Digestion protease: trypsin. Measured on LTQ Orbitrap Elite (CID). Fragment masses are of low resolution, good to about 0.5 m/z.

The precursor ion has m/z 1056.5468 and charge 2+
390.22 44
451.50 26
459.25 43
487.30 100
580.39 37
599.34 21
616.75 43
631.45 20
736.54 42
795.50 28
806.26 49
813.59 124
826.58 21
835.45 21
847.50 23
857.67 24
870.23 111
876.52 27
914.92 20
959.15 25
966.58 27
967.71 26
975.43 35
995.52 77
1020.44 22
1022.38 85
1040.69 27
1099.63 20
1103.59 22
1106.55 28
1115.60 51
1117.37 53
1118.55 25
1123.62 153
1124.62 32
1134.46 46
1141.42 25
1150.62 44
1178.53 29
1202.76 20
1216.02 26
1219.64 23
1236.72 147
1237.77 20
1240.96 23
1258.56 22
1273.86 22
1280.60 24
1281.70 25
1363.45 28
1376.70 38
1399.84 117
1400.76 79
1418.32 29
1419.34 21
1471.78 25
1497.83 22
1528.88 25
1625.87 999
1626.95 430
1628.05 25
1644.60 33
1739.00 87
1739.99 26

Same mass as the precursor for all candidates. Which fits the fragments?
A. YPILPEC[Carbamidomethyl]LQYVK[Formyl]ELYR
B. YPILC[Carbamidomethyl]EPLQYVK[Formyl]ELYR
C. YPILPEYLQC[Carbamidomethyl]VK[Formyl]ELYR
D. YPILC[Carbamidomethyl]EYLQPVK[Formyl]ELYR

Option C, YPILPEYLQC[Carbamidomethyl]VK[Formyl]ELYR.

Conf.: 90%
Fragment assignments: 1625.87 is y12; 1626.95 is y12 13C; 1123.62 is y8; 1236.72 is y9; 813.59 is y12++; 1399.84 is y10; 870.23 is y13++; 487.30 is b4; 1739.00 is y13; 1400.76 is y10 13C; 995.52 is y7; 736.54 is y5; 1376.70 is b11; 580.39 is y4; 1124.62 is y8 13C; 1106.55 is y8-NH3; 876.52 is b7; 1739.99 is y13 13C; 1528.88 is y11; 1219.64 is y9-NH3; 835.45 is y6; 1099.63 is b9-H2O; 1237.77 is y9 13C